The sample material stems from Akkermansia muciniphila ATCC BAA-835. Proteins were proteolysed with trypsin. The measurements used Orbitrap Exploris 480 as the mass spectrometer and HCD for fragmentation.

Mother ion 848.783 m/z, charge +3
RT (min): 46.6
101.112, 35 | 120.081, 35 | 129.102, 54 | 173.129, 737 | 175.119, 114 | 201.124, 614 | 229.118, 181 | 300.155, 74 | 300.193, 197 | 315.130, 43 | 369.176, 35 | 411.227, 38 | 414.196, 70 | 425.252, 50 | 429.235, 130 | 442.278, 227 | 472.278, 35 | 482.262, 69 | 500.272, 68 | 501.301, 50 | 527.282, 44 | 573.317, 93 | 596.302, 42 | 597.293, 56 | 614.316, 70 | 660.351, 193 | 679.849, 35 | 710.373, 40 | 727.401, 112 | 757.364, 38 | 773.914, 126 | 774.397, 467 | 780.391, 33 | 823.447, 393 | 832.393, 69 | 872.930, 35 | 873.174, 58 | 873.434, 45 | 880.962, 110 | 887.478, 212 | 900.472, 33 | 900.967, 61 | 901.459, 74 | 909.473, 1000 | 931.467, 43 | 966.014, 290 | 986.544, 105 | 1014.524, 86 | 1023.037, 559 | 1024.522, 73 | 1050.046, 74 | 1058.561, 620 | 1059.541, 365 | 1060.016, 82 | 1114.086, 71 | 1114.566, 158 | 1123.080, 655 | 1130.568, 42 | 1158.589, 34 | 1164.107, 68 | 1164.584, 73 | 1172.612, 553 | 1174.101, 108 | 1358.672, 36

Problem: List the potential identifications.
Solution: SIVEANIGDVGRFAEVLNSMPAVR, probability 99%

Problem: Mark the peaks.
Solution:
y1: 175.119
y4: 442.278
y5: 573.317
y6: 660.351
y7: 774.397
y8: 887.478
y9: 986.544
y14^2: 773.914
y15^2: 823.447
y16^2: 880.962
y17^2: 909.473
y18^2: 966.014
y19^2: 1023.037
y20^2: 1058.561
y21^2: 1123.080
y22^2: 1172.612
b2: 201.124
b3: 300.193
b4: 429.235
b5: 500.272
b6: 614.316
b7: 727.401
y4-17: 425.252
y7-17: 757.364
y17-18^2: 900.472
y17-17^2: 900.967
y19-17^2: 1014.524
y20-17^2: 1050.046
y21-17^2: 1114.566
y22-17^2: 1164.107
b4-18: 411.227
b5-18: 482.262
b6-18: 596.302
b6-17: 597.293
b7-17: 710.373
a2: 173.129
a5: 472.278
internal VE: 229.118
internal VEA: 300.155
internal EAN: 315.130
Imm-F: 120.081

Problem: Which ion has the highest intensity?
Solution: That's y17^2 at m/z 909.473, in other words the last 17 residues (GDVGRFAEVLNSMPAVR), charge 2+.

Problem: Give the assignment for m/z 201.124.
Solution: That's b2 at m/z 201.124, in other words the first 2 residues (SI), charge 1+.

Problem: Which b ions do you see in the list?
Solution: b2, b3, b4, b5, b6 and b7.

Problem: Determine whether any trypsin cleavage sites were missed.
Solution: Total missed: 1 (after R12).